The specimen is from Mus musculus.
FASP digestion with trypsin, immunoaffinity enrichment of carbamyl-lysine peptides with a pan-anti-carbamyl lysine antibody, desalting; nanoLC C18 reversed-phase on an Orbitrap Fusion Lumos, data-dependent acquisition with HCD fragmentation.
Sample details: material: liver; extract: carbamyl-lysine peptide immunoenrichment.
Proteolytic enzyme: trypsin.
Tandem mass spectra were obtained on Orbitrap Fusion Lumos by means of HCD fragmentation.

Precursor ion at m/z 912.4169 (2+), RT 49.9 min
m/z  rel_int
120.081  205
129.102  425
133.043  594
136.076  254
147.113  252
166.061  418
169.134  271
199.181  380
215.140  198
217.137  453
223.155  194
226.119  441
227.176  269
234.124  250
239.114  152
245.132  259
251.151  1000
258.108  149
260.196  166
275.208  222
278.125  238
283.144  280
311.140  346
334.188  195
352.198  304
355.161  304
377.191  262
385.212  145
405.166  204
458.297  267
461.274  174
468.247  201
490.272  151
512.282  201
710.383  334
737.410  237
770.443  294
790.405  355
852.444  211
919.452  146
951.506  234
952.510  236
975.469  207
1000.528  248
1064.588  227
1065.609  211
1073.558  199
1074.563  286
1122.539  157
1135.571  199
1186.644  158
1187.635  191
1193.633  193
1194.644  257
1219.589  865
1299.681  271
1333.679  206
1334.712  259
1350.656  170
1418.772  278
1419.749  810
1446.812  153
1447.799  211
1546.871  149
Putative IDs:
1. YFYMPFGSGATIC[+57.0215]PGR	probable
PTMs: carbamidomethylation on C13
Calculated monoisotopic mass: 1822.8171 Da
Matched intensity: 16%
Backbone bonds with an ion: 4 of 15
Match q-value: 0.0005
Protein match: Cytochrome P450 7A1 (Cyp7a1, Q64505)
Neutral mass: 1822.819 Da
Order taken from the database: Y1-F2, Y3-M4, G7-R16
Marked peaks:
ion	m/z
imm. F	120.081
imm. C(cam)	133.043
imm. Y	136.076
a2	283.144
b2	311.140
y10	975.469
y11	1122.539
y12	1219.589